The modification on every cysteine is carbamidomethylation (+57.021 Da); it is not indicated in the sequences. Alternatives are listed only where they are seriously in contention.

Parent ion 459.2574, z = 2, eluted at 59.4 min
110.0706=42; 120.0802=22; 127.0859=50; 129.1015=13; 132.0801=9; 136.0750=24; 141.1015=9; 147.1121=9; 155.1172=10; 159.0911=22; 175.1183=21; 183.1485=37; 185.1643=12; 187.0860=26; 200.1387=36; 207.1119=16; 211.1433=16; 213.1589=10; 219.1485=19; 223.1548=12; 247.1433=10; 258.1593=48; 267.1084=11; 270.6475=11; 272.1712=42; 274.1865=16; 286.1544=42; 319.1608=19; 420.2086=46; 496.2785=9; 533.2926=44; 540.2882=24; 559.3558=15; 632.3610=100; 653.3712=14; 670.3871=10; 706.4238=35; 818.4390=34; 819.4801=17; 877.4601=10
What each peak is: 147.1121 = y1 +K, 319.1608 = y3 +GD, 420.2086 = y4 +T, 533.2926 = y5 +L, 632.3610 = y6 +V, 818.4390 = y7 +W, 286.1544 = b2 +VW, 129.1015 = y1-H2O, 258.1593 = a2, 159.0911 = immonium W
Possible identities:
* VWVLTGDK, probability 0.99
Molecular formula: C43H68N10O12
Theoretical neutral mass: 916.5018 Da
Precursor mass error: -1.7 ppm
Share of listed intensity explained: 39%
Precursor neutral mass: 916.500 Da

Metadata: The sample originates from Homo sapiens. Conditions of this sample: material: retinal pigment epithelium, organelle-enriched fraction; clinical group: early AMD (Minnesota Grading System stage 2). The sample was digested using trypsin. Instrument used: Orbitrap Fusion Lumos.